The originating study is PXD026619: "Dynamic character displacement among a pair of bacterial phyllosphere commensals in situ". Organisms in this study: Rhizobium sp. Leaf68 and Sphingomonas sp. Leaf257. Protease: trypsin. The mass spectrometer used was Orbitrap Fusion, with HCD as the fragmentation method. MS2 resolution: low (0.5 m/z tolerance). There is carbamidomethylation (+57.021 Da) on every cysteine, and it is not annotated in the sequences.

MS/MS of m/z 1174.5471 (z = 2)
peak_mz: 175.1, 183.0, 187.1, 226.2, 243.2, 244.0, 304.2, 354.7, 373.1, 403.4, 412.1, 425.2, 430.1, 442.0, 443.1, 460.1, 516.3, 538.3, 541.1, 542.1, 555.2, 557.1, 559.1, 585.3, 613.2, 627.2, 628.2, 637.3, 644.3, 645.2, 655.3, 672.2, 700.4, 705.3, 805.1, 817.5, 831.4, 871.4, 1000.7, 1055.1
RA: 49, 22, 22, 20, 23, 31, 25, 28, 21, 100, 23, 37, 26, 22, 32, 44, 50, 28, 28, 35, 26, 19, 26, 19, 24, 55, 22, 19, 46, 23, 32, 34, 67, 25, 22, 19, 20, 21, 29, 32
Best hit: VSNEELAQEVDTSDEWIVER
Est. probability: 0.99
Modified residues: none
Theoretical neutral mass: 2347.0816 Da
Intensity explained: 45%
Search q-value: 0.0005
Observed mass: 2347.080 Da
Peak labels: y1 +R 175.1; y2 +E 304.2; y3 +V 403.4; y4 +I 516.3; y6 +EW 831.4; b2 +VS 187.1; b4 +NE 430.1; b5 +E 559.1; b6 +L 672.2; b8 +AQ 871.4; b9 +E 1000.7; b4-H2O 412.1; b5-H2O 541.1; b5-NH3 542.1; b6-NH3 655.3; a6 644.3